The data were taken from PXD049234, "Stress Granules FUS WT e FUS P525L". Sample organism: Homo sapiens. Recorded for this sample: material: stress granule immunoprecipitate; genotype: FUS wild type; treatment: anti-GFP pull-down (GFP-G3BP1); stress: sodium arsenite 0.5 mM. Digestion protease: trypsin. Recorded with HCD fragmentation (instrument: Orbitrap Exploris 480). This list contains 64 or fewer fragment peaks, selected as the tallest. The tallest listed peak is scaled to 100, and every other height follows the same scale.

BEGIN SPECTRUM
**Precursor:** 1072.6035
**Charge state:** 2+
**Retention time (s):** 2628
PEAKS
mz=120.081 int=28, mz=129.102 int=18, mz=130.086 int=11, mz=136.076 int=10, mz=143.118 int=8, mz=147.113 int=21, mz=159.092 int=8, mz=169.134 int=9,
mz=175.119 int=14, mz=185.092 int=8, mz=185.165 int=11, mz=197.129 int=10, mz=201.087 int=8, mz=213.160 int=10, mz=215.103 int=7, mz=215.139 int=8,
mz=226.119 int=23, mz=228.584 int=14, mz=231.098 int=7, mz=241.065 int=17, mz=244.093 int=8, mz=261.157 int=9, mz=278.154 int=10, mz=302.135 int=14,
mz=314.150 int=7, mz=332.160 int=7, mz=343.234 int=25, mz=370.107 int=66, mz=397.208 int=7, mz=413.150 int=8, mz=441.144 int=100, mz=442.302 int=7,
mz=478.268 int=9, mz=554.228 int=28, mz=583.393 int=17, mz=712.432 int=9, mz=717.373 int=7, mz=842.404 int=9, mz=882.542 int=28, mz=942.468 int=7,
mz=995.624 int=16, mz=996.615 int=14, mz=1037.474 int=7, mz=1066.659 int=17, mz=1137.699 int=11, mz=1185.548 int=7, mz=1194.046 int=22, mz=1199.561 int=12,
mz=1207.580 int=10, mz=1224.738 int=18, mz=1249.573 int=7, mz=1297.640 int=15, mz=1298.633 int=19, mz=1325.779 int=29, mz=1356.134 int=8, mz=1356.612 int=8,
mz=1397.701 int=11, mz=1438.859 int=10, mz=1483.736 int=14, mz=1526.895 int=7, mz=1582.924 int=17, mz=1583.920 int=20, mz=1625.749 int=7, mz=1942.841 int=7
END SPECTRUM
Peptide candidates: {"VDVTFGSLTSAALGLEPVVLR": "confident"}
Formula: C97H162N24O30
Calculated monoisotopic mass: 2143.1889 Da
Error: +1.7 ppm
Cleavages seen: 12 of 20
From protein: HAUS augmin-like complex subunit 5 (HAUS5, O94927)
Protein positions: 166-186
Taxon: Homo sapiens
Order not fixed by the main ion series: V1-D2, V3-F5, G6-S7, G14-L15, P17-L20
Annotated peaks: 1325.779 -> y13; 120.081 -> imm. F; 882.542 -> y8; 1583.920 -> y16 isotope; 1224.738 -> y12; 583.393 -> y5; 1582.924 -> y16; 1066.659 -> y10; 995.624 -> y9; 175.119 -> y1; 1137.699 -> y11; 1438.859 -> y14; 712.432 -> y6; 397.208 -> b4-H2O; 215.103 -> b2
Likely co-fragmented peptide: GLPQLGTLGAGNHYAEIQVVDEIFNEYAAK (3+), giving 147.113 -> y1; 842.404 -> y7; 1199.561 -> y10; 1298.633 -> y11; 1397.701 -> y12